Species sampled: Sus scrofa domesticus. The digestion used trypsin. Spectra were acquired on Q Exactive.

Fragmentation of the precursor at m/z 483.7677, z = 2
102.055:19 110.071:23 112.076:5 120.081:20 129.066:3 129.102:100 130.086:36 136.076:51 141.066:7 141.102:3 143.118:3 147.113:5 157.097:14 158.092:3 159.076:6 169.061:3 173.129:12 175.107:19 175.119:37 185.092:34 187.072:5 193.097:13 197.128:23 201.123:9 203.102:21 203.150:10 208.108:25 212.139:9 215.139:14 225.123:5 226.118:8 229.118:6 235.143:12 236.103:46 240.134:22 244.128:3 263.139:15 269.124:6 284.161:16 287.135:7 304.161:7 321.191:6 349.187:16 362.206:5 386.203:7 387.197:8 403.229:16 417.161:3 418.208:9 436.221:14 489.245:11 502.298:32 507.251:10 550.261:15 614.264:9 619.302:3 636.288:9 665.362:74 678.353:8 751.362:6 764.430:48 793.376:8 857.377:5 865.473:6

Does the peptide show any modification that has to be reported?
No.

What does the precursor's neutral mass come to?
965.521 Da, calculated as (m/z − 1.00728) × 2.

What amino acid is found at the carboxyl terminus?
R, that is, arginine.

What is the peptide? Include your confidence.
TTVYVVER
Est. probability: 0.99

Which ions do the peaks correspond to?
102.055 = immonium E; 136.076 = immonium Y; 158.092 = y1-NH3; 175.107 = a2; 175.119 = y1; 185.092 = b2-H2O; 203.102 = b2; 284.161 = b3-H2O; 287.135 = y2-NH3; 304.161 = y2; 362.206 = int(VYV); 386.203 = y3-NH3; 403.229 = y3; 502.298 = y4; 665.362 = y5; 764.430 = y6; 865.473 = y7